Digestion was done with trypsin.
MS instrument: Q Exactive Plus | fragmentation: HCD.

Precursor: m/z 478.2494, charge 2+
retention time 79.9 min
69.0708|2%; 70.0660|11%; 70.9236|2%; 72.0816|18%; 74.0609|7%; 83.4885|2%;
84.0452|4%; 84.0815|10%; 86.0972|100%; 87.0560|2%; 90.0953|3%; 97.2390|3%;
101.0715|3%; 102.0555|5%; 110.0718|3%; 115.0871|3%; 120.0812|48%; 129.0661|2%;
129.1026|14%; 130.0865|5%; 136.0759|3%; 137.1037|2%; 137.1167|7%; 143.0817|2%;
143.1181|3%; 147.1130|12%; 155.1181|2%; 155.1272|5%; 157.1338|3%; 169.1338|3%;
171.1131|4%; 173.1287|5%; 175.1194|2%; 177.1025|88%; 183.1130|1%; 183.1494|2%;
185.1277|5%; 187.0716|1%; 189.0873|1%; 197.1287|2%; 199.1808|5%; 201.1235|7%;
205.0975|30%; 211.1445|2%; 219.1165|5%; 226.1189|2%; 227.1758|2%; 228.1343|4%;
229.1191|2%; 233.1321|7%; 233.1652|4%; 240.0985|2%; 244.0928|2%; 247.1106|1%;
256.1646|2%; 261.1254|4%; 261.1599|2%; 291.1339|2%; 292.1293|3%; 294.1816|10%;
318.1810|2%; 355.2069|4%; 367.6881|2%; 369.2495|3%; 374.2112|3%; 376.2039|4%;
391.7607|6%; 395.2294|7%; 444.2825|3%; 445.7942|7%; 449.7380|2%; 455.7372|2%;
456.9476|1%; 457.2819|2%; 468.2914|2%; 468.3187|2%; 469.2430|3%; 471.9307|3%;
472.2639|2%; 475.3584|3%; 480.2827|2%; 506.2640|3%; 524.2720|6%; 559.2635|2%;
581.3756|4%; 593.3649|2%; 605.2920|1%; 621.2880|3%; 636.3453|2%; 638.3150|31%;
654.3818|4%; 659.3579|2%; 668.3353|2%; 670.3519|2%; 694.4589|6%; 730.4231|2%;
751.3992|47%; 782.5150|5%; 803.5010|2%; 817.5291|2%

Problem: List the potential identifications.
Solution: GFLNETFK
Est. probability: 0.99

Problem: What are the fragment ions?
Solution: 86.0972 is imm. L/I, 177.1025 is a2, 120.0812 is imm. F, 751.3992 is y6, 638.3150 is y5, 205.0975 is b2, 129.1026 is y1-18, 147.1130 is y1, 294.1816 is y2, 84.0815 is imm. K-17, 395.2294 is y3, 74.0609 is imm. T, 524.2720 is y4, 102.0555 is imm. E, 130.0865 is y1-17, 228.1343 is LN internal, 84.0452 is imm. E-18, 233.1652 is FL-28 internal, 376.2039 is y6^2, 469.2430 is precursor-18^2, 506.2640 is y4-18, 621.2880 is y5-17, 318.1810 is b3, 261.1599 is FL internal, 367.6881 is y6-17^2, 244.0928 is NE internal, 87.0560 is imm. N, 449.7380 is y7^2

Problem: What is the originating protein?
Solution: Protein male-specific lethal-3 (msl-3, P50536), residues 413 to 420.

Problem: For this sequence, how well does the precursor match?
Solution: Computed m/z 478.2478, giving +3.3 ppm error.